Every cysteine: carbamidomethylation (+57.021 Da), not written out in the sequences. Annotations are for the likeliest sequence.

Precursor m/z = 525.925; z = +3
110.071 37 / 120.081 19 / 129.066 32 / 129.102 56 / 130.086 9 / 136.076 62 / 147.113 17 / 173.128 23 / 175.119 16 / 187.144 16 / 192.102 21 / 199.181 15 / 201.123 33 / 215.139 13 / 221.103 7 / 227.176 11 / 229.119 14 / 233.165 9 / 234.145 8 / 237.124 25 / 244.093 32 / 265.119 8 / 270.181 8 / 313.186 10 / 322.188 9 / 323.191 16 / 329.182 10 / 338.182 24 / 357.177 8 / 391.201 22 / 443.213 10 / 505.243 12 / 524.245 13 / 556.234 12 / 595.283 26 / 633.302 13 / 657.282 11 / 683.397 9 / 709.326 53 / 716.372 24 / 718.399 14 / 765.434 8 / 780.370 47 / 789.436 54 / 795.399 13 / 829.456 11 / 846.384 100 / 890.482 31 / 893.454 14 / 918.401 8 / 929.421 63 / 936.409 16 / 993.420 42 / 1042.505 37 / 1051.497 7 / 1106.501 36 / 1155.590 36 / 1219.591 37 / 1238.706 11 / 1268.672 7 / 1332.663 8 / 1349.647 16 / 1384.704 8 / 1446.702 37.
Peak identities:
175.119: y1
338.182: y2
524.245: y4
595.283: y5
709.326: y6
846.384: y7
993.420: y8
1106.501: y9
1219.591: y10
1332.663: y11
129.066: b2
244.093: b3
357.177: b4
929.421: y8-64
1042.505: y9-64
1155.590: y10-64
1268.672: y11-64
329.182: a4
110.071: Imm-H
136.076: Imm-Y
Putative peptide: GADILLM(ox)HNAGEYR (confident)
Chemical formula: C67H106N20O22S
Monoisotopic mass: 1574.7511 Da
Matched intensity: 47%
Bonds covered: 11 of 13
Observed mass: 1574.753 Da
Order not fixed by the main ion series: G1-A2, G11-E12

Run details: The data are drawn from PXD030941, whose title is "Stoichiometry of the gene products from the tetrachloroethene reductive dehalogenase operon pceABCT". Digest: trypsin. Measured on Orbitrap Exploris 480.